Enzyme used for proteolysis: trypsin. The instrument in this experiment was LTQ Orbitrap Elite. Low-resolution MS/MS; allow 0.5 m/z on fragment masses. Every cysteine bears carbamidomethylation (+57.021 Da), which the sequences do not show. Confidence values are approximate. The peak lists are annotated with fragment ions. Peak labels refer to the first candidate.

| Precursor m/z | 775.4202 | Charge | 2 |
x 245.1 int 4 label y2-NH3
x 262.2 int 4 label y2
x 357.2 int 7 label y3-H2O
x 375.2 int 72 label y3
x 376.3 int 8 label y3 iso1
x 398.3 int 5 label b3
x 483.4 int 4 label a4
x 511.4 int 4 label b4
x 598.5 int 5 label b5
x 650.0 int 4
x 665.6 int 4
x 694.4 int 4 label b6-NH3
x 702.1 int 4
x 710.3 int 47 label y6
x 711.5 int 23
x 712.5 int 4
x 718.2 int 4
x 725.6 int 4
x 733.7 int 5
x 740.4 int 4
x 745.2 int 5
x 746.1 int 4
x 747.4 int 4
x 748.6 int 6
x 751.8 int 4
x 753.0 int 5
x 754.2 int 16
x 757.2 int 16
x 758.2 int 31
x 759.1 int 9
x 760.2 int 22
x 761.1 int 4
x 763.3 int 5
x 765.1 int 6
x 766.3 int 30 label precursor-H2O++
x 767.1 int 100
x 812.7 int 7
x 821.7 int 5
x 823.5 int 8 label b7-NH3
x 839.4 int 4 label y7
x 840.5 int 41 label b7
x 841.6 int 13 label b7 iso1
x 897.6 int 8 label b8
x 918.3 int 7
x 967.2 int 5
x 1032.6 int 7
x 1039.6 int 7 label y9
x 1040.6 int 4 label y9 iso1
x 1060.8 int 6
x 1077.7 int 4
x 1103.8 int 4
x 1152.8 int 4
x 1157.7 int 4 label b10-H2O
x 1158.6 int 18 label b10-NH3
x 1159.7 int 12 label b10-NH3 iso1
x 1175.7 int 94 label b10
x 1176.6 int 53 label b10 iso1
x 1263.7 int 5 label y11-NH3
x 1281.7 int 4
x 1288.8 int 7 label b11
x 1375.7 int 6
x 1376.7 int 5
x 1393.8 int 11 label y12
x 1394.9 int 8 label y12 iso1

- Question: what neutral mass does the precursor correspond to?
  1548.826 Da [(m/z − 1.00728) × 2].

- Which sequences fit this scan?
  RLQLSLEGYDISR
Reliability: 0.99
Other possibilities: -

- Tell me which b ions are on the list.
  b3, b4, b5, b7, b8, b10 and b11.

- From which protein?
  Uncharacterized protein (Tb05.1P6.140, Q57ZS6), residues 237 to 249.